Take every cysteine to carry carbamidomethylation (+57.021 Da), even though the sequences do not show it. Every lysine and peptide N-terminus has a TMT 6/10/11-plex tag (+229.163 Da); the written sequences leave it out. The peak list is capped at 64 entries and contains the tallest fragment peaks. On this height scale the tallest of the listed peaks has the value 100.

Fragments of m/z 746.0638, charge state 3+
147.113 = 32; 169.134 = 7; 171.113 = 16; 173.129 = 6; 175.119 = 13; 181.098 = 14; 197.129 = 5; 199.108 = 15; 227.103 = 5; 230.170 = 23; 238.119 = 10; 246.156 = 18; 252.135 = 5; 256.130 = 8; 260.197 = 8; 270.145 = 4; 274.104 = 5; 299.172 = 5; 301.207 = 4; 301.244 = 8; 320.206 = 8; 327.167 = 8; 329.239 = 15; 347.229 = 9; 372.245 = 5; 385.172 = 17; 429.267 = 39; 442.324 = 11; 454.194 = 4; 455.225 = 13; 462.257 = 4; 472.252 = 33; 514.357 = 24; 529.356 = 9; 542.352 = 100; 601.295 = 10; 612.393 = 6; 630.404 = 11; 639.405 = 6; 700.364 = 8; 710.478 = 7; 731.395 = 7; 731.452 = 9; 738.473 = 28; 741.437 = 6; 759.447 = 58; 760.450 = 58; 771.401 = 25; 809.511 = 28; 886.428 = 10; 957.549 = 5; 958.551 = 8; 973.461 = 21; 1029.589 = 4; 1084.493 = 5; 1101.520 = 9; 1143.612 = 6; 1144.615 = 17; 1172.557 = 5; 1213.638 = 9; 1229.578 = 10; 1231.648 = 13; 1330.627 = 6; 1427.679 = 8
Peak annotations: 175.12 = y1 +R, 246.16 = y2 +A, 472.25 = y4 +PE, 601.30 = y5 +E, 700.36 = y6 +V, 771.40 = y7 +A, 886.43 = y8 +D, 973.46 = y9 +S, 1101.52 = y10 +Q, 1172.56 = y11 +A, 1229.58 = y12 +G, 1330.63 = y13 +T, 1427.68 = y14 +P, 301.21 = b1 +A, 372.25 = b2 +A, 429.27 = b3 +G, 542.35 = b4 +I, 639.41 = b5 +P, 738.47 = b6 +V, 809.51 = b7 +A, 455.23 = y4-NH3, 1084.49 = y10-NH3, 514.36 = a4, 710.48 = a6, 169.13 = internal-PV-CO, 171.11 = internal-GI, 181.10 = internal-PT-H2O, 197.13 = internal-PV, 199.11 = internal-PT, 227.10 = internal-EP, 238.12 = internal-PTG-H2O, 252.14 = internal-APT-H2O, 256.13 = internal-PTG, 270.15 = internal-APT, 274.10 = internal-SDA, 327.17 = internal-APTG, 230.17 = intact tag
Best hit: AAGIPVAPTGAQSDAVEPEAR
Probability: 99%
Intensity explained: 61%
Cleavages seen: 19 of 20
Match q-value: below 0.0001

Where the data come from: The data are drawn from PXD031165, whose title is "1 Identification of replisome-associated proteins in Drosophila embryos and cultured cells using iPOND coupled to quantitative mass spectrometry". The sample originates from Drosophila melanogaster. Conditions of this sample: extract: iPOND streptavidin pull-down of EdU-labelled nascent chromatin; multiplexed conditions: EdU pulse and thymidine chase replicates. enzyme=trypsin. MS/MS fragmentation: HCD.